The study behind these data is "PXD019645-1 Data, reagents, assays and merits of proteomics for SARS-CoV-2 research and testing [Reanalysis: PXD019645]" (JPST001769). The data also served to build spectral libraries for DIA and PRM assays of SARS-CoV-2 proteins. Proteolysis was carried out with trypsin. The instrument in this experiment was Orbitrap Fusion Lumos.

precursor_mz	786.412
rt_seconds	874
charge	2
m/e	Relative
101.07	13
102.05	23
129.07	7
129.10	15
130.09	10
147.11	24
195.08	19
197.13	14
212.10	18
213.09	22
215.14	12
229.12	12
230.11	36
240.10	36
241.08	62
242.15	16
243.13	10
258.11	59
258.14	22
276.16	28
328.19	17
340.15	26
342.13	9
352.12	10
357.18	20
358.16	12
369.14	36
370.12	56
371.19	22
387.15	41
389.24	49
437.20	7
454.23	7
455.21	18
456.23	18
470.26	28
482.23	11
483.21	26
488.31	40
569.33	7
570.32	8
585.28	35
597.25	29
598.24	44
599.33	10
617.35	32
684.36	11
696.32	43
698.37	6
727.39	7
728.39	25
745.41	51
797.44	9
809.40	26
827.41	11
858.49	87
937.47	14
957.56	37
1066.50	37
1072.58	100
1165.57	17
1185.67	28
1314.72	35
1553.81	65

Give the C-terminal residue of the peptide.
That is lysine (K).

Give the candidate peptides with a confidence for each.
1) QEEIDVIQEVLEK, 99%

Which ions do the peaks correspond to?
  1072.58 y9
  858.49 y7
  241.08 b2-NH3
  258.11 b2
  370.12 b3-NH3
  745.41 y6
  389.24 y3
  598.24 b5-NH3
  696.32 b6-H2O
  387.15 b3
  488.31 y4
  1066.50 b9-H2O
  957.56 y8
  230.11 a2
  369.14 b3-H2O
  240.10 b2-H2O
  1314.72 y11
  617.35 y5
  597.25 b5-H2O
  276.16 y2
  1185.67 y10
  809.40 b7-H2O
  483.21 b4-NH3
  340.15 int. EID-H2O
  728.39 y6-NH3
  147.11 y1
  102.05 imm(E)
  258.14 y2-H2O
  371.19 int. IQE
  357.18 int. QEV
  1165.57 b10-H2O
  328.19 int. IDV
  242.15 int. IQ
  129.10 y1-H2O
  937.47 b8-H2O
  101.07 a1
  229.12 int. ID
  358.16 int. EID
  215.14 int. EI-CO
  482.23 b4-H2O
  827.41 b7
  243.13 int. EI
  130.09 y1-NH3
  727.39 y6-H2O

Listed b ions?
b2, b3 and b7.

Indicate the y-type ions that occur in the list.
y1, y2, y3, y4, y5, y6, y7, y8, y9, y10 and y11.

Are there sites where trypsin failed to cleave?
None.